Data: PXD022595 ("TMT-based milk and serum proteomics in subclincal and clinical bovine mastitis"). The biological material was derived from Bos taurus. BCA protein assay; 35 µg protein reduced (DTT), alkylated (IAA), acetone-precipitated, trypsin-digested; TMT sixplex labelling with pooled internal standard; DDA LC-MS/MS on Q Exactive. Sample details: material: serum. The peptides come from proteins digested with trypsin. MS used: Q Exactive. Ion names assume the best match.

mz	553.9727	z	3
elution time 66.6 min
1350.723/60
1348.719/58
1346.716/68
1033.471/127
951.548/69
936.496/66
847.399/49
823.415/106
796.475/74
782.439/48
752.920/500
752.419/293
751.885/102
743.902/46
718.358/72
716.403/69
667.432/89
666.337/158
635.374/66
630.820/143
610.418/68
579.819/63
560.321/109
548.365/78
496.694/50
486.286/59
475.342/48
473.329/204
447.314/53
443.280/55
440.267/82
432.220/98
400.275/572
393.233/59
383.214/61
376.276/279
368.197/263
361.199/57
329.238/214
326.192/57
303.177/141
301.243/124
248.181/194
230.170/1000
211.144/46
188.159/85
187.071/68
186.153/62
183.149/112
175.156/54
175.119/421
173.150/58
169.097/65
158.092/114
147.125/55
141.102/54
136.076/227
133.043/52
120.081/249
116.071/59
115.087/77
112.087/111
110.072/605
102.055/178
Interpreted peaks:
y1 +R	175.119
y3 +GA	303.177
y4 +E	432.220
y6++ +FR	368.197
y11++	630.820
y12++ +A	666.337
b1 +[TMT6plex]-V	329.238
b2 +A	400.275
b4 +PL	610.418
b5 +G	667.432
b6 +E	796.475
y1-NH3	158.092
y6-NH3	718.358
y7-NH3	847.399
y9-NH3	1033.471
a1	301.243
E immonium	102.055
R-NH3 immonium	112.087
F immonium	120.081
cleaved tag	230.170
Peptide call: [TMT6plex]-VAPLGEEFREGAR 99%
Explained intensity: 47% | Backbone bonds with an ion: 9 of 12 | Taxon: Bos taurus | Residues the ladder does not order: P3-L4, F8-R9, G11-A12